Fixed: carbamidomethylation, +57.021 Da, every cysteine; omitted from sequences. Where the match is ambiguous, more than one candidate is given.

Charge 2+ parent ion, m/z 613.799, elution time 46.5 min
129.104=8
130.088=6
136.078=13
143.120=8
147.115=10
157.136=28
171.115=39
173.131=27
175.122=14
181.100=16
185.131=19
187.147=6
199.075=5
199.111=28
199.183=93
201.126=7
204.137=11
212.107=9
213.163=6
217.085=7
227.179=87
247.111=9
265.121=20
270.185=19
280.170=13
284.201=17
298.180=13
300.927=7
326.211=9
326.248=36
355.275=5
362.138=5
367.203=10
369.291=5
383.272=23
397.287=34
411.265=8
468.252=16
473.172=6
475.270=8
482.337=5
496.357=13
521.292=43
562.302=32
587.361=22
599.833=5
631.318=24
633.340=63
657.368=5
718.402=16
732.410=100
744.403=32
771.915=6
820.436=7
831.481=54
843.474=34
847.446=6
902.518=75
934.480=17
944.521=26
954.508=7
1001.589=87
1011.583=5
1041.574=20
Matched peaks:
* 136.078 = immonium Y
* 175.122 = y1
* 265.121 = a2
* 362.138 = b3-H2O
* 587.361 = y5
* 718.402 = y6
* 847.446 = y7
* 934.480 = y8
Proposed sequence: EYSEMGELIR
Est. probability: 90%
Chemical formula: C52H83N13O19S
Monoisotopic mass: 1225.5649 Da
Bonds covered: 5 of 9
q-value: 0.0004
Organism: Brochothrix thermosphacta
Observed mass: 1225.583 Da
Order taken from the database: E1-Y2, G6-I9
Likely co-fragmented peptide: IIVAVVASNVSR [z=2] - b2 227.179, b3 326.248, b4 397.287, y4 475.270, b5 496.357, y5 562.302, y6 633.340, y7 732.410, y8 831.481, y9 902.518, y10 1001.589

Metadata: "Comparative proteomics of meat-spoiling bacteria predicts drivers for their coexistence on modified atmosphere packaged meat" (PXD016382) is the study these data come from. Sample conditions: material: bacterial cells; medium: meat simulation medium; time: exponential growth phase. Protease for the digest: trypsin. Tandem mass spectra were obtained on Q Exactive HF-X by means of HCD fragmentation.